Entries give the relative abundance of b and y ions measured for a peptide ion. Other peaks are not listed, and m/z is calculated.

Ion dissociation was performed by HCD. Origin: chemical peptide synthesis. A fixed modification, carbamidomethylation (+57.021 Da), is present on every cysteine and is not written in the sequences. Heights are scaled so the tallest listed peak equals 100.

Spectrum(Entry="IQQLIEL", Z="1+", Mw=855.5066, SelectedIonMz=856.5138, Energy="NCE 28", Mz=np.array([242.150, 261.145, 370.208, 374.229, 483.293, 487.313, 596.377, 615.371, 725.419]), RelativeIntensity=np.array([54, 3, 100, 3, 84, 2, 28, 8, 15]), assignment=["b2", "y2", "b3", "y3", "b4", "y4", "b5", "y5", "b6"])

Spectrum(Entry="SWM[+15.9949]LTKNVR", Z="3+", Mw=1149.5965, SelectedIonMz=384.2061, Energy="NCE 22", Mz=np.array([175.119, 258.666, 274.119, 274.187, 309.190, 365.732, 388.230, 421.154, 439.250, 516.325, 532.289, 617.373, 635.286, 730.457]), RelativeIntensity=np.array([2, 2, 13, 1, 3, 7, 8, 2, 100, 3, 54, 5, 1, 3]), assignment=["y1", "y4 2+", "b2", "y2", "y5 2+", "y6 2+", "y3", "b3", "y7 2+", "y4", "y8 2+", "y5", "b5", "y6"])

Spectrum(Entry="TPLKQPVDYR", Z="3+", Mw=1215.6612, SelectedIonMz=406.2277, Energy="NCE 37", Mz=np.array([175.119, 199.108, 312.192, 325.169, 338.182, 440.287, 453.209, 552.278, 568.345, 649.330, 777.389, 905.484]), RelativeIntensity=np.array([15, 4, 2, 2, 100, 2, 22, 6, 2, 27, 5, 3]), assignment=["y1", "b2", "b3", "y5 2+", "y2", "b4", "y3", "y4", "b5", "y5", "y6", "y7"])

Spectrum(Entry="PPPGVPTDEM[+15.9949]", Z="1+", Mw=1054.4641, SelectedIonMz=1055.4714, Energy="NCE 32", Mz=np.array([166.053, 195.113, 292.166, 295.096, 349.187, 410.123, 448.255, 511.170, 545.308, 608.223, 646.356, 707.292, 761.383, 861.366, 890.425, 958.419]), RelativeIntensity=np.array([7, 18, 2, 2, 20, 7, 100, 4, 2, 76, 2, 2, 26, 22, 8, 51]), assignment=["y1", "b2", "b3", "y2", "b4", "y3", "b5", "y4", "b6", "y5", "b7", "y6", "b8", "y8", "b9", "y9"])

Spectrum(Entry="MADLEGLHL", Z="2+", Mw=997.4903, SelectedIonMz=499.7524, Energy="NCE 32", Mz=np.array([132.102, 203.085, 269.161, 318.112, 382.245, 439.266, 568.309, 681.393, 796.420, 867.457]), RelativeIntensity=np.array([24, 38, 100, 45, 4, 31, 29, 32, 73, 58]), assignment=["y1", "b2", "y2", "b3", "y3", "y4", "y5", "y6", "y7", "y8"])

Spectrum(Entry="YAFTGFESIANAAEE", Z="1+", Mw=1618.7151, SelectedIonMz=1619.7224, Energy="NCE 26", Mz=np.array([348.140, 382.176, 483.224, 533.220, 540.245, 604.257, 687.314, 717.341, 804.373, 816.356, 903.388, 933.416, 1016.472, 1080.484, 1087.510, 1137.506, 1201.552, 1238.554, 1272.589, 1343.627, 1385.622, 1472.669]), RelativeIntensity=np.array([2, 2, 5, 8, 11, 11, 17, 9, 21, 39, 35, 12, 43, 4, 49, 9, 32, 8, 100, 27, 8, 17]), assignment=["y3", "b3", "b4", "y5", "b5", "y6", "b6", "y7", "y8", "b7", "b8", "y9", "b9", "y10", "b10", "y11", "b11", "y12", "b12", "b13", "y13", "b14"])

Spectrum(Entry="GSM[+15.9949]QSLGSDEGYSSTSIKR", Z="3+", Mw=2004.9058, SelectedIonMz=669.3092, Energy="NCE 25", Mz=np.array([145.061, 175.119, 292.096, 303.214, 389.725, 420.155, 471.256, 499.767, 503.330, 507.187, 564.288, 604.378, 620.271, 621.802, 665.318, 677.292, 691.410, 693.828, 750.370, 778.442, 793.886, 857.916, 931.433, 941.505, 998.527, 1127.569, 1386.650]), RelativeIntensity=np.array([2, 3, 7, 2, 3, 6, 2, 4, 2, 6, 7, 3, 6, 5, 11, 1, 5, 100, 50, 12, 76, 41, 4, 3, 6, 2, 1]), assignment=["b2", "y1", "b3", "y2", "y7 2+", "b4", "y8 2+", "y9 2+", "y4", "b5", "y10 2+", "y5", "b6", "y11 2+", "y12 2+", "b7", "y6", "y13 2+", "y14 2+", "y7", "y15 2+", "y16 2+", "y17 2+", "y8", "y9", "y10", "y13"])

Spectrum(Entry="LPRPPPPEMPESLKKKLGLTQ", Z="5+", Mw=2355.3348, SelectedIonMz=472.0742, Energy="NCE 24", Mz=np.array([147.076, 211.144, 232.653, 248.124, 281.179, 329.705, 330.208, 367.245, 378.232, 394.255, 442.753, 447.942, 464.298, 491.622, 558.361, 566.987, 599.338, 622.882, 631.689, 671.409, 736.929, 737.429, 787.504, 801.450, 849.977, 884.499]), RelativeIntensity=np.array([19, 5, 34, 4, 57, 32, 11, 4, 10, 12, 78, 21, 15, 2, 10, 100, 16, 7, 3, 75, 14, 10, 3, 9, 13, 7]), assignment=["y1", "b2", "b4 2+", "y2", "b5 2+", "b6 2+", "y6 2+", "b3", "b7 2+", "y7 2+", "b8 2+", "y12 3+", "b4", "y13 3+", "y10 2+", "y15 3+", "y16 3+", "y11 2+", "y17 3+", "y12 2+", "y13 2+", "b20 3+", "y7", "y14 2+", "y15 2+", "b8"])

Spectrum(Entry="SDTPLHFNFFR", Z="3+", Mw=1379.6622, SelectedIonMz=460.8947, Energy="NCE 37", Mz=np.array([175.119, 203.066, 304.114, 322.187, 434.217, 469.256, 490.759, 539.285, 583.299, 589.809, 730.367, 867.426, 980.510, 1077.563]), RelativeIntensity=np.array([24, 40, 3, 12, 75, 15, 9, 11, 43, 2, 100, 58, 22, 5]), assignment=["y1", "b2", "b3", "y2", "y6 2+", "y3", "y7 2+", "y8 2+", "y4", "y9 2+", "y5", "y6", "y7", "y8"])

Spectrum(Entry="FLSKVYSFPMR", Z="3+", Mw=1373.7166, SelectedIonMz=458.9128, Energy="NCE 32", Mz=np.array([175.119, 202.110, 261.160, 275.644, 306.159, 348.192, 403.212, 476.287, 514.273, 550.281, 557.789, 575.355, 614.331, 637.313, 738.419, 800.376, 825.451, 899.444, 1027.539, 1114.571]), RelativeIntensity=np.array([33, 16, 11, 1, 13, 2, 100, 2, 8, 19, 7, 6, 4, 41, 2, 69, 6, 50, 2, 1]), assignment=["y1", "y3 2+", "b2", "y4 2+", "y2", "b3", "y3", "b4", "y8 2+", "y4", "y9 2+", "b5", "y10 2+", "y5", "b6", "y6", "b7", "y7", "y8", "y9"])

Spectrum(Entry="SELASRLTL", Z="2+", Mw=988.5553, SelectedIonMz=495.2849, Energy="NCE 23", Mz=np.array([132.102, 217.082, 233.150, 322.672, 330.166, 346.234, 379.214, 387.248, 401.203, 429.738, 451.769, 502.335, 589.367, 644.336, 660.404, 757.420, 773.488, 858.468]), RelativeIntensity=np.array([9, 85, 13, 1, 30, 1, 2, 25, 8, 13, 2, 4, 43, 5, 79, 15, 100, 13]), assignment=["y1", "b2", "y2", "b6 2+", "b3", "y3", "b7 2+", "y7 2+", "b4", "b8 2+", "y8 2+", "y4", "y5", "b6", "y6", "b7", "y7", "b8"])

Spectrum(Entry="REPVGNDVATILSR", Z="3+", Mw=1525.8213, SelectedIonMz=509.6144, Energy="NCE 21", Mz=np.array([175.119, 244.663, 262.151, 286.151, 295.187, 327.172, 330.706, 375.235, 380.240, 384.685, 434.220, 469.738, 482.272, 488.319, 520.262, 539.294, 576.804, 589.367, 633.346, 653.337, 660.404, 759.472, 768.363, 867.432, 874.499, 938.469, 1039.517]), RelativeIntensity=np.array([2, 2, 9, 3, 7, 2, 6, 30, 2, 40, 26, 15, 17, 21, 9, 5, 2, 48, 2, 5, 100, 5, 68, 12, 1, 6, 2]), assignment=["y1", "y4 2+", "y2", "b2", "y5 2+", "b6 2+", "y6 2+", "y3", "y7 2+", "b7 2+", "b8 2+", "b9 2+", "b4", "y4", "b10 2+", "b5", "b11 2+", "y5", "b12 2+", "b6", "y6", "y7", "b7", "b8", "y8", "b9", "b10"])

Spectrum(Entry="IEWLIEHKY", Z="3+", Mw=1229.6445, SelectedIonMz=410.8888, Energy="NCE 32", Mz=np.array([182.081, 243.134, 310.176, 345.184, 401.727, 429.213, 447.235, 494.766, 576.278, 689.362, 802.446]), RelativeIntensity=np.array([55, 33, 100, 5, 12, 27, 62, 7, 37, 60, 51]), assignment=["y1", "b2", "y2", "y5 2+", "y6 2+", "b3", "y3", "y7 2+", "y4", "y5", "y6"])

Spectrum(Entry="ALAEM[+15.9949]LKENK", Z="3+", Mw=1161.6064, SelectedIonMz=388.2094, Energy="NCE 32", Mz=np.array([147.113, 185.128, 261.156, 389.710, 390.198, 489.750, 518.293, 631.377, 778.413, 907.455]), RelativeIntensity=np.array([51, 100, 78, 44, 62, 97, 68, 67, 68, 19]), assignment=["y1", "b2", "y2", "y6 2+", "y3", "y8 2+", "y4", "y5", "y6", "y7"])